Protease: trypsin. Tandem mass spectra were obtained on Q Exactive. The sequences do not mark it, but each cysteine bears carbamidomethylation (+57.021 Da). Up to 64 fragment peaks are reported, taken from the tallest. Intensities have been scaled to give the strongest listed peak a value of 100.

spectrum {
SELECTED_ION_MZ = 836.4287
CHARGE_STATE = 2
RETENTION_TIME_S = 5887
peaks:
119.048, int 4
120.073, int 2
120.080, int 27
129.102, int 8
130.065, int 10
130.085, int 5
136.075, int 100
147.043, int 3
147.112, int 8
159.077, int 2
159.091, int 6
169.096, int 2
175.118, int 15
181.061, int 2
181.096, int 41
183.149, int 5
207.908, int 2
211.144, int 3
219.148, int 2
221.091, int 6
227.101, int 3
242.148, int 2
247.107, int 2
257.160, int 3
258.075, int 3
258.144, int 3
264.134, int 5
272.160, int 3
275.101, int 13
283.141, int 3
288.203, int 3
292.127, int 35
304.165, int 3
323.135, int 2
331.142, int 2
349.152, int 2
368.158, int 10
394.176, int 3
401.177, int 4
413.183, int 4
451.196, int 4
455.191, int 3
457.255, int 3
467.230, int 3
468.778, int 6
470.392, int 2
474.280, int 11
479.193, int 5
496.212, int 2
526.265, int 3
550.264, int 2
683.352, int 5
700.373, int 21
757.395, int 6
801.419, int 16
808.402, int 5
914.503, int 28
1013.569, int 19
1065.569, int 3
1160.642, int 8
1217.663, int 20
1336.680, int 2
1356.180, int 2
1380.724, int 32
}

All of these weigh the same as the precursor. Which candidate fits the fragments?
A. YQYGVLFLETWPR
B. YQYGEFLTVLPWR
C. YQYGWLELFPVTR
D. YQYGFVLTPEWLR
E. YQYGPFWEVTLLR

Choose D, YQYGFVLTPEWLR. b and y ions matched: 7 for A, 6 for B, 6 for C, 12 for D and 7 for E.

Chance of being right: 99%
Peak assignments: 175.12 y1, 288.20 y2, 474.28 y3, 700.37 y5, 801.42 y6, 914.50 y7, 1013.57 y8, 1160.64 y9, 1217.66 y10, 1380.72 y11, 292.13 b2, 455.19 b3, 457.26 y3-NH3, 683.35 y5-NH3, 275.10 b2-NH3, 264.13 a2, 221.09 int(YG), 227.10 int(PE), 304.17 int(GFV), 349.15 int(QYG), 368.16 int(YGF), 413.18 int(PEW), 467.23 int(YGFV), 526.27 int(PEWL), 120.08 immonium F, 136.08 immonium Y, 159.09 immonium W